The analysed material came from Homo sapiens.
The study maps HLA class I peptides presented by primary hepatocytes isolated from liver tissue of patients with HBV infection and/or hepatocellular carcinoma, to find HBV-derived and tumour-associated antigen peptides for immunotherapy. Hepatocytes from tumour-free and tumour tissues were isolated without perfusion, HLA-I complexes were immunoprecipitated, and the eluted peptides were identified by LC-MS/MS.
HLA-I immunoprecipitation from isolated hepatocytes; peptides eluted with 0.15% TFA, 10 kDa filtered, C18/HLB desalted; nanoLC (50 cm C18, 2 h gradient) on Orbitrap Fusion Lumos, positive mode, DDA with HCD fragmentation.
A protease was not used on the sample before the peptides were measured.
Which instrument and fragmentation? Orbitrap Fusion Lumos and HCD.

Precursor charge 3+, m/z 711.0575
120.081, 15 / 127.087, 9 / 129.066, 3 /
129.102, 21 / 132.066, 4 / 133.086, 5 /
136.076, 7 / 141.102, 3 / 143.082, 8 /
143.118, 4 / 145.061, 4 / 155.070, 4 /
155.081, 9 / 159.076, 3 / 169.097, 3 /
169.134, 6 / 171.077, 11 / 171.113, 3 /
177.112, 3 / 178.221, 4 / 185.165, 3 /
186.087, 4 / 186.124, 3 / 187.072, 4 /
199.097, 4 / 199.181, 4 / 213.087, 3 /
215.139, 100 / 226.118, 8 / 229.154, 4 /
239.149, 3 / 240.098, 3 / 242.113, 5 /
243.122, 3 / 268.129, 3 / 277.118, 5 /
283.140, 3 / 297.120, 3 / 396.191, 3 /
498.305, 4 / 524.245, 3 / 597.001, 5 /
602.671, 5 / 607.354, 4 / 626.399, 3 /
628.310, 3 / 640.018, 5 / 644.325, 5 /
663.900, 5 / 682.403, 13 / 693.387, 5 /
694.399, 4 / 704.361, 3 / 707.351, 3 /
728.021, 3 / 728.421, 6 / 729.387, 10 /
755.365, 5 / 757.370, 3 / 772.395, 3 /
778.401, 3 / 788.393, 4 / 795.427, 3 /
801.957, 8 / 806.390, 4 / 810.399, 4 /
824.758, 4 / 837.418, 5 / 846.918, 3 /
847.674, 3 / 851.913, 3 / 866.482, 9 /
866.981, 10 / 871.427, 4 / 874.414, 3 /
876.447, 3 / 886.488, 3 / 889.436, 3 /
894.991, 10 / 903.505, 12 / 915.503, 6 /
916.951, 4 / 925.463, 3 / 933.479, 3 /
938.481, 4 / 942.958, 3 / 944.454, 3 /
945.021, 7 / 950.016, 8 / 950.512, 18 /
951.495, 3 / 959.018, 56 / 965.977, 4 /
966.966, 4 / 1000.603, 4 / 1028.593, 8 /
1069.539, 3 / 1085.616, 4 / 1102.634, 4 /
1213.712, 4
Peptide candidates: {"IIRDKGTMLGKIEFEGQPV": 0.99}
Modifications: none
Chemical formula: C95H159N25O28S
Calculated mass: 2130.1507 Da
Share of listed intensity explained: 49%
Measured neutral mass: 2130.151 Da
Peaks accounted for:
120.08	immonium F
143.12	internal LG-CO
159.08	internal GT
171.11	internal LG
186.09	internal GQ
186.12	internal KG
187.07	internal EG
199.18	a2
215.14	y2
226.12	internal QP
277.12	internal EF
283.14	internal GQP
498.31	b4
607.35	b11^2+
626.40	b5
663.90	b12^2+
728.42	b13^2+
801.96	b14^2+
866.48	b15^2+
866.98	b15^2+ M+1
894.99	b16^2+
915.50	b8
950.02	b17-H2O^2+
950.51	b17-NH3^2+
959.02	b17^2+
1000.60	a9
1028.59	b9
1085.62	b10
1213.71	b11